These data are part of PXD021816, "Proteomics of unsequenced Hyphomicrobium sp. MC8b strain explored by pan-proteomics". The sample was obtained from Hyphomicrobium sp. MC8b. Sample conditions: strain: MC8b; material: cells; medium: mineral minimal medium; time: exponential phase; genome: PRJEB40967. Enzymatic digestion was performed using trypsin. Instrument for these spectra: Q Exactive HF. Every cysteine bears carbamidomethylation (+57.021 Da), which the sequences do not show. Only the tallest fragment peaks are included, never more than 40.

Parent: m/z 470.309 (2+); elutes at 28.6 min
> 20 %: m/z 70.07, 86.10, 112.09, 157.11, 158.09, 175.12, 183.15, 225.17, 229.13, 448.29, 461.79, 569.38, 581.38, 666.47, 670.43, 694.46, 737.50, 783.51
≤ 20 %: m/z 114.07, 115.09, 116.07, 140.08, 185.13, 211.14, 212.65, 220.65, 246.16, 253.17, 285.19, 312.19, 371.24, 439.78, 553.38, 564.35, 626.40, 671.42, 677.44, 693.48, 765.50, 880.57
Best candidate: RITPLLAR - 0.99
Modified residues: none; Elemental formula: C42H78N14O10; Calculated monoisotopic mass: 938.6025 Da; Cleavages seen: 6 of 7; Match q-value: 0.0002; Precursor neutral mass: 938.603 Da
Interpreted peaks: {"P immonium": 70.07, "L/I immonium": 86.10, "R-NH3 immonium": 112.09, "y1-H2O": 157.11, "y1-NH3": 158.09, "y1": 175.12, "PL-CO internal": 183.15, "LA internal": 185.13, "PL internal": 211.14, "y2-NH3": 229.13, "y2": 246.16, "b2-NH3": 253.17, "y5++": 285.19, "ITP internal": 312.19, "b3": 371.24, "prec-NH3++": 461.79, "a5": 553.38, "b5-NH3": 564.35, "y5": 569.38, "b5": 581.38, "a6": 666.47, "y6": 670.43, "b6-NH3": 677.44, "b6": 694.46, "a7": 737.50, "b7": 765.50, "y7": 783.51}